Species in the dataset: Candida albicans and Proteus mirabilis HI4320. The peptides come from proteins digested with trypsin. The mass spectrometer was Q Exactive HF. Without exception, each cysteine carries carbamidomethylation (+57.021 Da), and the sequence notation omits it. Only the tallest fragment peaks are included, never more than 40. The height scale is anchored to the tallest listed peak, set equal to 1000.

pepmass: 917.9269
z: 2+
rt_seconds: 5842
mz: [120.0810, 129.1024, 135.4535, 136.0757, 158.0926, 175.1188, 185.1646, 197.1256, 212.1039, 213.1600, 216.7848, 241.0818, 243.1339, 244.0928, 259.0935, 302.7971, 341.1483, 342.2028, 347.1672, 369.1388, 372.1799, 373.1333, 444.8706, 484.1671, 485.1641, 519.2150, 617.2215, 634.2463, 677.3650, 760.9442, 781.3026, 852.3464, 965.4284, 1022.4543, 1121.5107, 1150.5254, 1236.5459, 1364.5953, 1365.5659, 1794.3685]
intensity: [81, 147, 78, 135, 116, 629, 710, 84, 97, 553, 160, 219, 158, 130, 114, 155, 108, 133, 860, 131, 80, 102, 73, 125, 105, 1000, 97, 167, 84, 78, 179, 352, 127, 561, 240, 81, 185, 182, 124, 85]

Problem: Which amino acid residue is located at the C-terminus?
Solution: R = arginine.

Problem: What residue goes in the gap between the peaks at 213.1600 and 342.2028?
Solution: The gap equals 129.0428 and corresponds to glutamate (E), which has a residue mass of 129.0426.

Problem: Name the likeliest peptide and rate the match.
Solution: VLEEGADVGLAFDGDGDR
Confidence: high, 99%
Runners-up: none in contention

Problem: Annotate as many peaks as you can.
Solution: 120.0810 [F immonium]; 158.0926 [y1-17]; 175.1188 [y1]; 185.1646 [a2]; 213.1600 [b2]; 241.0818 [internal EE-18]; 243.1339 [internal LE]; 244.0928 [internal GAD]; 259.0935 [internal EE]; 342.2028 [b3]; 347.1672 [y3]; 373.1333 [internal EGAD]; 519.2150 [y5]; 617.2215 [y6-17]; 634.2463 [y6]; 781.3026 [y7]; 852.3464 [y8]; 965.4284 [y9]; 1022.4543 [y10]; 1121.5107 [y11]; 1236.5459 [y12]; 1364.5953 [y14]